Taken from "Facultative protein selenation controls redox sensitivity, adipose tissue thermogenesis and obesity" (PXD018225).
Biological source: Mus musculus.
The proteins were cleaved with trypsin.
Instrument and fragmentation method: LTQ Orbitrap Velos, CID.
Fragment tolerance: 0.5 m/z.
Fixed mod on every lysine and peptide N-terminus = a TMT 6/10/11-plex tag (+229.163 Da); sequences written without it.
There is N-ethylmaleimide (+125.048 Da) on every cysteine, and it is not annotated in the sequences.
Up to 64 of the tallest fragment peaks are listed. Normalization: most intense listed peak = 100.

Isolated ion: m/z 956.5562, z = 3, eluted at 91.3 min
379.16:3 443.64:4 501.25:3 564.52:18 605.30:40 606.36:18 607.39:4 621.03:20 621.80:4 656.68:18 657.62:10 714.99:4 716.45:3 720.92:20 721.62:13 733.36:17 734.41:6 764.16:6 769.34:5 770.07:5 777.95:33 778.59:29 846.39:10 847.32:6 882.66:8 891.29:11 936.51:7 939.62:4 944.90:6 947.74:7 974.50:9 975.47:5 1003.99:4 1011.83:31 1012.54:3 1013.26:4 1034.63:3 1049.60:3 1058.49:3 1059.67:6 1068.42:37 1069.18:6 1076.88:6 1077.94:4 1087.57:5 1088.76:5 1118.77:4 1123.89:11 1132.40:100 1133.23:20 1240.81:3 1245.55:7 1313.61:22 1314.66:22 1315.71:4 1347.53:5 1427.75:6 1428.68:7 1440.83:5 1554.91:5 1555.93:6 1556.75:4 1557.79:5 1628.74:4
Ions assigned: b16^2+ (1132.40) | y5 (605.30) | b15^2+ (1068.42) | b10^2+ (777.95) | b14^2+ (1011.83) | y11 isotope (1314.66) | y11 (1313.61) | b9^2+ (720.92) | b7^2+ (621.03) | y5 isotope (606.36) | b8^2+ (656.68) | b6^2+ (564.52) | y6 (733.36) | b12^2+ (891.29) | b16-17^2+ (1123.89) | y7 (846.39) | y8 (974.50) | b13^2+ (947.74) | y7 isotope (847.32) | y12 (1427.75) | y6 isotope (734.41) | b10 isotope (1555.93) | b9 (1440.83) | y9 (1087.57) | b10 (1554.91) | y8 isotope (975.47) | b7 (1240.81) | y3 (379.16)
Sequence: KVSLLQIAENPELQLQPEGFR (0.99)
Monoisotopic mass: 2866.6322 Da
Error: +5.1 ppm
Explained intensity: 69%
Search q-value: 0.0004
Protein: Kelch domain-containing protein 7A (Klhdc7a, A2APT9)
Location: 359-379
Precursor neutral mass: 2866.647 Da